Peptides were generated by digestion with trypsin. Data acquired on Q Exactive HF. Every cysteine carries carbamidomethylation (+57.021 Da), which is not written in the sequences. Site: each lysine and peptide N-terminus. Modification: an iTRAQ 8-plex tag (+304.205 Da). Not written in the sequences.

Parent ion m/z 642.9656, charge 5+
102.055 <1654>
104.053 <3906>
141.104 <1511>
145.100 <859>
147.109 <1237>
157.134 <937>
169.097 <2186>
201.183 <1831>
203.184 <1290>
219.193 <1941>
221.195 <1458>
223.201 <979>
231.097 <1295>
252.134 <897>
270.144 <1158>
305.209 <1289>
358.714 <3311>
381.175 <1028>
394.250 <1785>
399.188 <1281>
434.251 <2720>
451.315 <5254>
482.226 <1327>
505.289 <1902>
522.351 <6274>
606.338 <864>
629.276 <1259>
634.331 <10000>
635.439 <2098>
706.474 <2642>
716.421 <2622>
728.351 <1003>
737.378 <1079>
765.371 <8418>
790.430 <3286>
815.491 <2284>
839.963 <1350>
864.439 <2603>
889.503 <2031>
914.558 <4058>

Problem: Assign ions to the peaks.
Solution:
451.315: y1 +K
522.351: y2 +A
635.439: y3 +L
706.474: y4 +A
434.251: b1 +E
505.289: b2 +A
634.331: b3 +E
765.371: b4 +M
864.439: b5 +V
790.430: b9 2+
839.963: b10 2+ +V
889.503: b11 2+ +V
606.338: a3
737.378: a4
169.097: internal-PA
231.097: internal-TE
252.134: internal-PAT-H2O
270.144: internal-PAT
399.188: internal-PATE
629.276: internal-PATETE
716.421: internal-PAKD
815.491: internal-PAKDV
914.558: internal-PAKDVV
102.055: immonium E
104.053: immonium M
305.209: cleaved tag

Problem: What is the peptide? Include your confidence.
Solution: EAEMVPAKDVVPATETEVALAK
Confidence: 99%
Alternatives: nothing close

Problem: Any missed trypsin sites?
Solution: missed=1; after K8.

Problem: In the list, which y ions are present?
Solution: y1, y2, y3 and y4.

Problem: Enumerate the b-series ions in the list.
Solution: b1, b2, b3, b4, b5, b9, b10 and b11.